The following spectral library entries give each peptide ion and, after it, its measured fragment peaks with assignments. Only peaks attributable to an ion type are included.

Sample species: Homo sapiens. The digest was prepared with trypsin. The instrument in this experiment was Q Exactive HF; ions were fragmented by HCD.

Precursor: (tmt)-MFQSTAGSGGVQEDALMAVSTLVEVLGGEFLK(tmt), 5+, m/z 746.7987
115.051 <4.3> = internal-GG
120.081 <38.4> = Imm-F
143.118 <3.6> = internal-AV-CO
145.061 <3.1> = internal-GS
171.113 <5.8> = internal-AV
185.165 <7.3> = internal-LV-CO
187.072 <6.0> = internal-DA
187.144 <2.9> = internal-TL-CO
201.124 <7.5> = internal-VE-CO
203.085 <3.3> = internal-MA
213.160 <6.4> = internal-LV
214.119 <3.3> = internal-GGV
215.139 <4.4> = internal-TL
228.134 <6.3> = internal-VQ
229.118 <17.7> = internal-VE
230.170 <24.9> = tag ion
244.093 <7.8> = internal-GGE
258.109 <7.6> = internal-QE
259.104 <3.0> = internal-GSGG
284.161 <9.1> = internal-STL-H2O
300.156 <3.0> = internal-DAL
302.171 <3.9> = internal-STL
316.114 <3.1> = internal-EDA
316.169 <3.0> = internal-ALM
328.187 <6.0> = internal-VEV
333.216 <4.1> = a1
342.203 <6.1> = internal-LVE
355.125 <7.1> = internal-QED-H2O
357.177 <4.5> = internal-VQE
361.211 <20.9> = b1
373.136 <10.7> = internal-QED
376.276 <100.0> = y1
401.240 <4.9> = internal-VSTL
444.173 <4.8> = internal-QEDA
480.284 <3.3> = a2
489.360 <63.5> = y2
508.280 <32.0> = b2
608.343 <5.0> = a3
636.338 <38.4> = b3
636.429 <40.6> = y3
695.375 <3.4> = a4
705.360 <16.5> = b4-H2O
723.370 <19.6> = b4
765.471 <8.7> = y4
796.423 <4.7> = a5
806.407 <21.0> = b5-H2O
822.493 <22.7> = y5
824.418 <23.0> = b5
861.504 <2.9> = y6-H2O
867.460 <3.0> = a6
877.445 <5.4> = b6-H2O
879.514 <59.3> = y6
895.455 <22.8> = b6
952.477 <11.9> = b7
992.599 <17.7> = y7
1039.509 <9.2> = b8
1091.667 <5.7> = y8
1096.530 <5.0> = b9
1153.552 <16.8> = b10
1220.710 <5.4> = y9
1234.610 <3.2> = b11-H2O
1252.621 <9.0> = b11
Confidence in the match: firm

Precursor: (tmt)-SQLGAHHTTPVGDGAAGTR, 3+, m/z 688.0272
110.072 <100.0> = Imm-H
112.087 <1.1> = Imm-R-NH3
158.093 <4.0> = y1-NH3
159.077 <1.1> = internal-GT
169.134 <5.5> = internal-PV-CO
171.113 <1.2> = internal-LG
175.119 <8.9> = y1
197.129 <1.9> = internal-PV
221.103 <6.6> = internal-HT-H2O
230.170 <7.4> = tag ion
239.114 <7.6> = internal-HT
247.130 <2.2> = internal-HH-CO
259.140 <1.9> = y2-NH3
275.125 <3.2> = internal-HH
316.162 <3.1> = y3-NH3
317.202 <5.3> = b1
322.151 <2.2> = internal-HTT-H2O
333.189 <1.6> = y3
340.161 <1.8> = internal-HTT
369.177 <2.8> = internal-PVGD
387.198 <2.5> = y4-NH3
404.226 <1.4> = y4
412.235 <4.0> = b6++
417.266 <2.5> = a2
426.199 <1.5> = internal-PVGDG
427.250 <1.5> = b2-H2O
445.261 <14.1> = b2
475.263 <1.1> = y5
480.765 <4.2> = b7++
514.274 <1.3> = y6-H2O
515.258 <2.9> = y6-NH3
522.283 <6.2> = b8-H2O++
530.351 <4.3> = a3
531.289 <1.4> = b8++
532.284 <45.3> = y6
558.345 <8.6> = b3
572.808 <1.1> = b9-H2O++
587.373 <1.1> = a4
611.303 <2.0> = y13-H2O++
615.367 <31.4> = b4
647.312 <2.2> = y7
658.409 <18.6> = a5
686.404 <54.7> = b5
704.332 <9.0> = y8
795.468 <21.4> = a6
803.400 <5.0> = y9
805.452 <1.7> = b6-H2O
823.463 <30.1> = b6
882.442 <3.1> = y10-H2O
883.426 <2.4> = y10-NH3
900.453 <32.1> = y10
1001.501 <9.4> = y11
1084.540 <1.5> = y12-H2O
1102.549 <12.2> = y12
1221.595 <1.1> = y13-H2O
1239.612 <2.3> = y13
Confidence in the match: firm

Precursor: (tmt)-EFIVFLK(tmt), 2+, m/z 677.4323
120.081 <14.3> = Imm-F
213.160 <1.5> = internal-IV
219.148 <3.0> = internal-VF-CO
230.170 <100.0> = tag ion
233.165 <8.3> = internal-FI-CO
247.144 <2.2> = internal-VF
261.160 <7.5> = internal-FI
331.218 <34.0> = a1
359.213 <61.8> = b1
360.228 <6.5> = internal-FIV
376.276 <58.6> = y1
478.286 <24.7> = a2
489.360 <29.6> = y2
506.281 <80.8> = b2
591.371 <22.8> = a3
619.365 <66.6> = b3
636.428 <37.4> = y3
690.438 <5.1> = a4
718.433 <46.8> = b4
735.496 <22.0> = y4
837.506 <4.8> = a5
848.581 <8.9> = y5
865.502 <21.8> = b5
978.587 <5.6> = b6
995.650 <7.7> = y6
Confidence in the match: firm